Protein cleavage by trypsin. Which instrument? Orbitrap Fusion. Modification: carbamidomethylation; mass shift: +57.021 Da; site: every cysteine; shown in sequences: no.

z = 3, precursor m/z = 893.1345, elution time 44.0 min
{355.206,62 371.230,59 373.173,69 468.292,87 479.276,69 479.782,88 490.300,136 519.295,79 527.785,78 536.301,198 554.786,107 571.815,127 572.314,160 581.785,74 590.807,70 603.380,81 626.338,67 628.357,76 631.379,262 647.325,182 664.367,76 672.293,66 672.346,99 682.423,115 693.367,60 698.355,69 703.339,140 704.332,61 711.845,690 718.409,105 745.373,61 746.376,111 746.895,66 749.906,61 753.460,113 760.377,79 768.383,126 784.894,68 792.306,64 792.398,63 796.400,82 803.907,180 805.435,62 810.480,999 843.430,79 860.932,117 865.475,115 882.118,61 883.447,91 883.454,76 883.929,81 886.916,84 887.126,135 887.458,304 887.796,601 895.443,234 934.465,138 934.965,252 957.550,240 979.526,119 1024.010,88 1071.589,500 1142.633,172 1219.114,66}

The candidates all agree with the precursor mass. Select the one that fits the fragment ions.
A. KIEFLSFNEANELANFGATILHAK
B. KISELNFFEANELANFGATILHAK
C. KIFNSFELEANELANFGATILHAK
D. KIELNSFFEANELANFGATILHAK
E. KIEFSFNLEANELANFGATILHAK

A; KIEFLSFNEANELANFGATILHAK. How many b and y ions match? 26 for A, 21 for B, 21 for C, 22 for D and 22 for E.

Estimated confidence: 99%
Assigned peaks:
y3 355.206
y4 468.292
y6 682.423
y7 753.460
y8 810.480
y9 957.550
y9^2+ 479.276
y10 1071.589
y10^2+ 536.301
y11 1142.633
y11^2+ 571.815
y12^2+ 628.357
y14^2+ 749.906
y19^2+ 1024.010
b3 371.230
b5 631.379
b6 718.409
b7 865.475
b8 979.526
b9^2+ 554.786
b11^2+ 647.325
b12^2+ 711.845
b13^2+ 768.383
b14^2+ 803.907
b15^2+ 860.932
b16^2+ 934.465
y10-NH3^2+ 527.785
b10-NH3^2+ 581.785
b12-NH3^2+ 703.339
a5 603.380
parent-H2O^3+ 887.126
parent-NH3^3+ 887.458
y11^2+ iso1 572.314
parent-NH3^3+ iso1 887.796
b16^2+ iso1 934.965